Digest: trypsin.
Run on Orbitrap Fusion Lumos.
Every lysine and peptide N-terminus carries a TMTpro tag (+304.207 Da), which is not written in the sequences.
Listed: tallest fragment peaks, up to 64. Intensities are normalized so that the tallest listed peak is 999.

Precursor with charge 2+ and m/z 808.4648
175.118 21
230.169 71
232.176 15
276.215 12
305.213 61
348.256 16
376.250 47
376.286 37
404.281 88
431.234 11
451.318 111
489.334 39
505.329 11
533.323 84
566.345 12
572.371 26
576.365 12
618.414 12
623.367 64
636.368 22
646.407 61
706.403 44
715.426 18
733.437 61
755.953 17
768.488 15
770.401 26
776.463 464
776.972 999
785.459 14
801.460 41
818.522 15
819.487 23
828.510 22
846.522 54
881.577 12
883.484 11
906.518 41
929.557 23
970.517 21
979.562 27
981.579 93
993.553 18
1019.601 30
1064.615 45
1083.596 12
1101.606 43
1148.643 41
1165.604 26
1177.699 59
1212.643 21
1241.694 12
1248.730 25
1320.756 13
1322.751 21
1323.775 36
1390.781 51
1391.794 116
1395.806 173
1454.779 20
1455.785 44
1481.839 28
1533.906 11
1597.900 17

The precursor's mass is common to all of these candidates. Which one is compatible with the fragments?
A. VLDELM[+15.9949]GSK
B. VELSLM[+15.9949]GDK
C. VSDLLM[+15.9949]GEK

Best fit: B

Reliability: confident
Fragment matches:
776.463	p-CH4SO(2+)
451.318	y1
404.281	b1
533.323	b2
623.367	y3
646.407	b3
733.437	b4
305.213	tag ion
846.522	b5
706.403	y4-CH4SO
1101.606	b8-CH4SO
1148.643	y8-CH4SO
906.518	y6-CH4SO
376.286	a1
1019.601	y7-CH4SO
770.401	y4
1165.604	b8
819.487	y5-CH4SO
929.557	b6-CH4SO
828.510	b5-H2O
1212.643	y8
970.517	y6
993.553	b6
715.426	b4-H2O
818.522	a5
1083.596	y7
566.345	y2
618.414	a3
505.329	a2
883.484	y5